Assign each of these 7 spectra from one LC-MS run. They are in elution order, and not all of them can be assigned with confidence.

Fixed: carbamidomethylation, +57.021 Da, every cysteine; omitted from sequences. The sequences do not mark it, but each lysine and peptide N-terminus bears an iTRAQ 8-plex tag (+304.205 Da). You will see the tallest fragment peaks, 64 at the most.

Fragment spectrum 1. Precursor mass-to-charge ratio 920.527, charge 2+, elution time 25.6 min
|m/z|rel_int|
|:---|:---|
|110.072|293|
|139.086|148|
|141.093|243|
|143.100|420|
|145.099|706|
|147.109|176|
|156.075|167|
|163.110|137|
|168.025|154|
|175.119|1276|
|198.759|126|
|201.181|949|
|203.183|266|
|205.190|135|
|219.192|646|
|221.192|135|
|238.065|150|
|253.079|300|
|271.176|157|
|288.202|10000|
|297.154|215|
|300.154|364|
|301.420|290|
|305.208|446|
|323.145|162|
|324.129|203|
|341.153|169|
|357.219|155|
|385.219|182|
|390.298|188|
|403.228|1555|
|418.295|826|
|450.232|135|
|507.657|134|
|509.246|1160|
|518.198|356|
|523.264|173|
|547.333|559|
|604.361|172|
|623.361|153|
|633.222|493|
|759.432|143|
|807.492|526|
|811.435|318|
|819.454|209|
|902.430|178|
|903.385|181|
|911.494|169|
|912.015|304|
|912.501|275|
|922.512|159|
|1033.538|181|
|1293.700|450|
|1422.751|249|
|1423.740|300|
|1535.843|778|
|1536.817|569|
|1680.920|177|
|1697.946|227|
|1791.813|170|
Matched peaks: 175.119 -> y1, 807.492 -> y4, 922.512 -> y5, 1293.700 -> y9, 1422.751 -> y10, 418.295 -> b1, 547.333 -> b2, 604.361 -> b3, 819.454 -> b5, 1033.538 -> b7, 390.298 -> a1, 912.015 -> prec-NH3++
Matches:
1. LEGTNVDEAKR (0.99)

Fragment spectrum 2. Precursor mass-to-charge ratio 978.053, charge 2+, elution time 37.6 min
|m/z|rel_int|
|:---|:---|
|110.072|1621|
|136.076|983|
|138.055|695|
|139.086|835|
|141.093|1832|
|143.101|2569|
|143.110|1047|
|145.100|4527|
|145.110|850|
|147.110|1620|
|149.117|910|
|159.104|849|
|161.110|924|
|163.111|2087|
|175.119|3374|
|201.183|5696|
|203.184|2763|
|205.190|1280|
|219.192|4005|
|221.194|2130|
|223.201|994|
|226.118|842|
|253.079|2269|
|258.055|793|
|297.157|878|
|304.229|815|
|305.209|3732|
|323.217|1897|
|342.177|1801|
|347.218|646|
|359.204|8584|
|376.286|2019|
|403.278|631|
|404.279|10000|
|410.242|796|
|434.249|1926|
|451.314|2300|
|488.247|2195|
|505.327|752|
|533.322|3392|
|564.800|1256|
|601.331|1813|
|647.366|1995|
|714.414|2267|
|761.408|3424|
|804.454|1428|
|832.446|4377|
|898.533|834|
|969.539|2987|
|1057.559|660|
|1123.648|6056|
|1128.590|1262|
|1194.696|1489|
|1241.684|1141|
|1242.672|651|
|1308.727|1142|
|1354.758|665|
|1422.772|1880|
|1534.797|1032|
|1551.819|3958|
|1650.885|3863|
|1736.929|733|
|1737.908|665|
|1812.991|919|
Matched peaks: 175.119 -> y1, 359.204 -> y3, 488.247 -> y4, 601.331 -> y5, 714.414 -> y6, 898.533 -> y8, 1123.648 -> y10, 1194.696 -> y11, 1308.727 -> y12, 1422.772 -> y13, 1551.819 -> y14, 404.279 -> b1, 533.322 -> b2, 647.366 -> b3, 761.408 -> b4, 832.446 -> b5, 1057.559 -> b7, 1128.590 -> b8, 1241.684 -> b9, 1354.758 -> b10, 342.177 -> y3-NH3, 1534.797 -> y14-NH3, 376.286 -> a1, 505.327 -> a2, 804.454 -> a5, 969.539 -> prec-NH3++, 226.118 -> internal-PQ, 297.157 -> internal-APQ, 410.242 -> internal-PQAI
Matches:
1. VENNAPQAIIIEPSR (0.99)

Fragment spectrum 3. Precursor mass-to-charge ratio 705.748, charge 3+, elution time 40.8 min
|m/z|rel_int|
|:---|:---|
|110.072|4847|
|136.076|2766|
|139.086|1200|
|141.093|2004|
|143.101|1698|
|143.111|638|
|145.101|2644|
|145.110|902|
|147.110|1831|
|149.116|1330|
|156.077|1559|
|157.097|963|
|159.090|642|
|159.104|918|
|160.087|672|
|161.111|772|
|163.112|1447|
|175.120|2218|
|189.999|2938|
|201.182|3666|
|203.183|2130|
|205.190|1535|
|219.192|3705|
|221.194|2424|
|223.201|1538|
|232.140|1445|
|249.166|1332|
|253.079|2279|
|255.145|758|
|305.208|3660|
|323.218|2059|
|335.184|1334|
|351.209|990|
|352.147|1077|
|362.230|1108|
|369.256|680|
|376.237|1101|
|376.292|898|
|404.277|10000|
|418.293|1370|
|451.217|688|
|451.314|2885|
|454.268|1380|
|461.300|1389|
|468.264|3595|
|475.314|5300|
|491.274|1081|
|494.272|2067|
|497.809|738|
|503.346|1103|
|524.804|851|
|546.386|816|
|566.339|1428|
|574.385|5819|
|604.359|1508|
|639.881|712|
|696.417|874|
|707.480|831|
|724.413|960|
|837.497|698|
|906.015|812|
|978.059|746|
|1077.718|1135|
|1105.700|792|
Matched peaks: 175.120 -> y1, 232.140 -> y2, 724.413 -> y6, 837.497 -> y7, 369.256 -> b1++, 497.809 -> b4++, 566.339 -> b5++, 639.881 -> b6++, 696.417 -> b7++, 110.072 -> immonium H
Matches:
1. KAGEHFLHLLEGR (0.90)

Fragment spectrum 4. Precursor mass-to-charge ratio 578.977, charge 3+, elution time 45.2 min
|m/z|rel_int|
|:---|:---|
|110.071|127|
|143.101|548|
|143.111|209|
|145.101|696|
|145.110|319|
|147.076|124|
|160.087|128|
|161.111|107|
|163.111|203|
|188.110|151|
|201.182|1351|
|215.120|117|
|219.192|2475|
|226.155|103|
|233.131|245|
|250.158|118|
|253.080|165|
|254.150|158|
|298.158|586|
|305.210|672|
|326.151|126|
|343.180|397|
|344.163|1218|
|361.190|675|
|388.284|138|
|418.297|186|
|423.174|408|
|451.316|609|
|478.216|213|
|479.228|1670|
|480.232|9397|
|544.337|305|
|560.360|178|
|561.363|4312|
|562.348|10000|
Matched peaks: 418.297 -> b1, 305.210 -> whole tag
Matches:
1. ILPEDEEVSMIR (0.60)

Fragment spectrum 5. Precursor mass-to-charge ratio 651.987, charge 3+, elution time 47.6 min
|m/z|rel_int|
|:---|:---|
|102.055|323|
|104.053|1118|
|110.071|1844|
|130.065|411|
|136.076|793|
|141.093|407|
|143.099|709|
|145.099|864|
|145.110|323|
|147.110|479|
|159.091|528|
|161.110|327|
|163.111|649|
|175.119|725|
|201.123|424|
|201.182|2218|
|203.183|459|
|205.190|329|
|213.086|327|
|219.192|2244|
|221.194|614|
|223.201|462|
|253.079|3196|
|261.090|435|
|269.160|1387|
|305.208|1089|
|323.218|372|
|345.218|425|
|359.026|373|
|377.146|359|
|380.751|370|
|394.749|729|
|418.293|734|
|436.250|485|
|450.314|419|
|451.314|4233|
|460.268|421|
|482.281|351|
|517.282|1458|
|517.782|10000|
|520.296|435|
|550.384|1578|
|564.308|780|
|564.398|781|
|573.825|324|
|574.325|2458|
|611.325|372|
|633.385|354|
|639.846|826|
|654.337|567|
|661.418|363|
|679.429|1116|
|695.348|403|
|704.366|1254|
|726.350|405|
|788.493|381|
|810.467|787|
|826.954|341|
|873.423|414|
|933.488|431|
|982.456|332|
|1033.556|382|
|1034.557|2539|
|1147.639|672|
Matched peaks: 175.119 -> y1, 345.218 -> y3, 482.281 -> y4, 611.325 -> y5, 726.350 -> y6, 873.423 -> y7, 436.250 -> b1, 564.308 -> b2, 695.348 -> b3, 982.456 -> b6, 102.055 -> immonium E, 104.053 -> immonium M, 110.071 -> immonium H
Matches:
1. MQMATDVFDEHGLR (0.90)

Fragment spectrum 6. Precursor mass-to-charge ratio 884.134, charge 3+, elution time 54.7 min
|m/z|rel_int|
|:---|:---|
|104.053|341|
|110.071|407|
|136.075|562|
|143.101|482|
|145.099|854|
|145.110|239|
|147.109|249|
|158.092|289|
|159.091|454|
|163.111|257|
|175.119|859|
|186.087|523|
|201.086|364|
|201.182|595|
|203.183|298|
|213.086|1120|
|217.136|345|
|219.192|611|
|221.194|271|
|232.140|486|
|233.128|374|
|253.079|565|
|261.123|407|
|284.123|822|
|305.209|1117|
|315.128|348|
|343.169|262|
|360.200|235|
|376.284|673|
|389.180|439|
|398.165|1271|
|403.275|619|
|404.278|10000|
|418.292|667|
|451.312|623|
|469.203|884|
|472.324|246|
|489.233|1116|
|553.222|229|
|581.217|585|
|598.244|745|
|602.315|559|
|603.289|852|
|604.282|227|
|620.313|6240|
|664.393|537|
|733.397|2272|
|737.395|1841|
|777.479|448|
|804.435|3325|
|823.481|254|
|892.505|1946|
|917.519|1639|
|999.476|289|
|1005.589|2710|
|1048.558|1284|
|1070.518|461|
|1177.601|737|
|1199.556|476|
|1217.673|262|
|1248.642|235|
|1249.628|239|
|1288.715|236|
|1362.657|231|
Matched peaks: 175.119 -> y1, 232.140 -> y2, 360.200 -> y3, 620.313 -> y5, 733.397 -> y6, 804.435 -> y7, 917.519 -> y8, 1048.558 -> y9, 1177.601 -> y10, 1248.642 -> y11, 404.278 -> b1, 664.393 -> b3, 777.479 -> b4, 892.505 -> b5, 1005.589 -> b6, 1217.673 -> b8, 1288.715 -> b9, 158.092 -> y1-NH3, 343.169 -> y3-NH3, 603.289 -> y5-NH3, 376.284 -> a1, 186.087 -> internal-AN, 201.086 -> internal-AE, 213.086 -> internal-PD, 233.128 -> internal-PY-CO, 261.123 -> internal-PY, 284.123 -> internal-PDA, 315.128 -> internal-NAE, 389.180 -> internal-PYQ, 398.165 -> internal-PDAN, 469.203 -> internal-PDANA, 489.233 -> internal-PYLD, 598.244 -> internal-PDANAE, 602.315 -> internal-PYLDL, 104.053 -> immonium M, 136.075 -> immonium Y
Matches:
1. VPYLDLPDANAEMIALPYQGR (0.99)

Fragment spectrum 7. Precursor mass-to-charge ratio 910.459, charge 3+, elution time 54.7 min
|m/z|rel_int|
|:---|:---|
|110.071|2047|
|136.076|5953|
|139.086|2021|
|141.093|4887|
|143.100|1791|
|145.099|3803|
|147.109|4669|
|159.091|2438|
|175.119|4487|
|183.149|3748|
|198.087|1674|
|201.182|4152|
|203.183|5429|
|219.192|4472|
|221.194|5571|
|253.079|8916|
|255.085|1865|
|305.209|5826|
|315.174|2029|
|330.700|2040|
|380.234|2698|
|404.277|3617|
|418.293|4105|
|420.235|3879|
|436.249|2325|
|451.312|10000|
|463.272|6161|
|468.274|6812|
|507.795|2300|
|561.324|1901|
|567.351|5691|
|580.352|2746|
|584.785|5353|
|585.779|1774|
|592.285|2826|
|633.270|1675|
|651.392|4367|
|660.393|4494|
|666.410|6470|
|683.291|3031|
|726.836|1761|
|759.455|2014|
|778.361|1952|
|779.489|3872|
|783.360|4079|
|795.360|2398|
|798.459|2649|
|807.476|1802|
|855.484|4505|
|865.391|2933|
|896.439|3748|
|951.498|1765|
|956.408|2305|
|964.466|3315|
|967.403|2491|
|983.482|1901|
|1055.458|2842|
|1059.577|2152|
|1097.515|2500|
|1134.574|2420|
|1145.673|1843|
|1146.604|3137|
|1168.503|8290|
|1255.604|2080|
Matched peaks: 451.312 -> y1, 580.352 -> y2, 651.392 -> y3, 798.459 -> y4, 855.484 -> y5, 1059.577 -> y7, 1146.604 -> y8, 436.249 -> b1, 783.360 -> b4, 896.439 -> b5, 983.482 -> b6, 1097.515 -> b7, 1255.604 -> b9, 305.209 -> whole tag
Matches:
1. MMSELSNASQSLSGFGFAEK (0.99)

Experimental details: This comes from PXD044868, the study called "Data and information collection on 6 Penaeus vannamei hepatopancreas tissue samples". Sample from Penaeus vannamei. The sample: material: hepatopancreas; treatment: white spot syndrome virus infection; time: 12 h post infection. Digestion of the proteins employed trypsin. Spectrometer: Q Exactive HF.